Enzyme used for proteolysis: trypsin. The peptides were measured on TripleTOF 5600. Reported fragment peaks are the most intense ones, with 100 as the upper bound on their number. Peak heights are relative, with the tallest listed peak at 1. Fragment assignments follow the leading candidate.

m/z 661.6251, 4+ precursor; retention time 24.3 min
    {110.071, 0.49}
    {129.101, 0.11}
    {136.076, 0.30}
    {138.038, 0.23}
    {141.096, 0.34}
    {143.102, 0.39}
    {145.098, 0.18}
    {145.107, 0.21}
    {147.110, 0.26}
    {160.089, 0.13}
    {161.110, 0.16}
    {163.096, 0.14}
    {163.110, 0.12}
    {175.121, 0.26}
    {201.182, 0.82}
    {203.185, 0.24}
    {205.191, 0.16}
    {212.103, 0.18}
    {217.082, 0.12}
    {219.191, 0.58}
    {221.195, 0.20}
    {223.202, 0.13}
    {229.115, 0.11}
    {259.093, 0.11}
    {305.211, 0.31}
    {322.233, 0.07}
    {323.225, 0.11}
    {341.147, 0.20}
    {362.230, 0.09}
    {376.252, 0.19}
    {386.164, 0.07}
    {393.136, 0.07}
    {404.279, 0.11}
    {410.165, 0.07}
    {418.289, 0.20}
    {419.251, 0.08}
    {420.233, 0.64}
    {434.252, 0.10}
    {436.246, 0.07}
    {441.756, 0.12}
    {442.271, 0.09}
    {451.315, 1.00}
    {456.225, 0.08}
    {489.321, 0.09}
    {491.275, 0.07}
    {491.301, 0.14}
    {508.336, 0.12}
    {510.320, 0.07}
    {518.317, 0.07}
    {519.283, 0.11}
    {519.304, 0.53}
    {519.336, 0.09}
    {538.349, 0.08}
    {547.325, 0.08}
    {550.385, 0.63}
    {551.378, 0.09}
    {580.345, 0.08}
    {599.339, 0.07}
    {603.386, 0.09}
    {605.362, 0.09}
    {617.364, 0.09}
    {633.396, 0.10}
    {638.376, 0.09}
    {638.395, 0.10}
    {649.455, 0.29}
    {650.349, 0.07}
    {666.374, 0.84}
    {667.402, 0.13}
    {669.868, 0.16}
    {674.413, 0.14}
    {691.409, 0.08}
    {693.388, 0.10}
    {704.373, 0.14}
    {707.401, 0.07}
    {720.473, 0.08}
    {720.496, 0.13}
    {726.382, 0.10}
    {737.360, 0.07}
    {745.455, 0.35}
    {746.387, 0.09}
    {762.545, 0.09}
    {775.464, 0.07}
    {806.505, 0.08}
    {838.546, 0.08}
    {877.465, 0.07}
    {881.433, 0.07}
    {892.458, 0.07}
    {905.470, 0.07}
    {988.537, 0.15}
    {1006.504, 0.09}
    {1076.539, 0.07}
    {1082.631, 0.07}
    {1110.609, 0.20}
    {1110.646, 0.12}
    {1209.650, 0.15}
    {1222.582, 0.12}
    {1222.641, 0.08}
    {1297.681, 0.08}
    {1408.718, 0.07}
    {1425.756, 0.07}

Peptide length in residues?
Residue count: 20.

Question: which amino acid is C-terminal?
Lysine, symbol K.

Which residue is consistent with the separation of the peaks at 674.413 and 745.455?
The gap comes to 71.042. The residue that fits is alanine (A), residue mass 71.037.

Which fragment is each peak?
  110.071 immonium H
  305.211 cleaved tag
  376.252 b1
  441.756 b6^2
  451.315 y1
  491.301 b7^2
  550.385 y2
  603.386 b3
  669.868 b10^2
  674.413 b4
  704.373 b11-H2O^2
  720.496 y4
  745.455 b5
  1082.631 a8
  1110.609 b8
  1408.718 b11-NH3
  1425.756 b11

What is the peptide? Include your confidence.
* [iTRAQ8plex]-AINAAHVEVESVENGVGIVK[iTRAQ8plex] (0.99)
Probable second peptide in the scan: [iTRAQ8plex]-DVFPNESEIVVK[iTRAQ8plex] [z=3] - b2 519.304, y3 649.455, b3 666.374, b5 877.465, b8 1222.582